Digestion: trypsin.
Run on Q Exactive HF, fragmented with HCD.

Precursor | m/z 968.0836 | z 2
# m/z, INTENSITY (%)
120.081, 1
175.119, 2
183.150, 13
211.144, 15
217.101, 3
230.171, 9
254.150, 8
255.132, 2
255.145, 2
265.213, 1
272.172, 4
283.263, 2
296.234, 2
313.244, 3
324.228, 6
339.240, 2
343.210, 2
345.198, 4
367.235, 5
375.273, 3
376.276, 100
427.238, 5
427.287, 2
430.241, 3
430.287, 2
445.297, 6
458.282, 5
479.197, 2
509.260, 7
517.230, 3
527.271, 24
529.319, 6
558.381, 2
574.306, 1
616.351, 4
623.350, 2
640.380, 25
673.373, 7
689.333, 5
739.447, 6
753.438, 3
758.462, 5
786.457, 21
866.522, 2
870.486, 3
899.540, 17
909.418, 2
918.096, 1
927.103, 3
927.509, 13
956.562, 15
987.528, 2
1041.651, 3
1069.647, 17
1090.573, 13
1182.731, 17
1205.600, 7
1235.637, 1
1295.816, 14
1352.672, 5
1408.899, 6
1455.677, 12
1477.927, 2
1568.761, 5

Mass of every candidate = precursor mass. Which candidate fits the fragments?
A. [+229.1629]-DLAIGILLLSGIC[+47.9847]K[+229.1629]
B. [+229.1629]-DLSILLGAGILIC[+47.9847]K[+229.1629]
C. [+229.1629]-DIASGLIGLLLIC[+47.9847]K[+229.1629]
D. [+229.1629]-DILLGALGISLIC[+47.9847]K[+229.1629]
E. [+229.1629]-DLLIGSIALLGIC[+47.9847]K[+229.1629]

Candidate C, [+229.1629]-DIASGLIGLLLIC[+47.9847]K[+229.1629]. How many b and y ions match? 8 for A, 11 for B, 17 for C, 9 for D and 7 for E.

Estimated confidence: 90%
Assignments: y1 at 376.276 | y2 at 527.271 | b6 at 786.457 | b7 at 899.540 | b10 at 1182.731 | b9 at 1069.647 | b8 at 956.562 | b11 at 1295.816 | cleaved tag at 230.171 | b5 at 673.373 | y2-H2O at 509.260 | b12 at 1408.899 | y12++ at 739.447 | b3 at 529.319 | a6 at 758.462 | b2 at 458.282 | b1 at 345.198 | b4 at 616.351 | y4 at 753.438 | a9 at 1041.651 | a2 at 430.287 | y5 at 866.522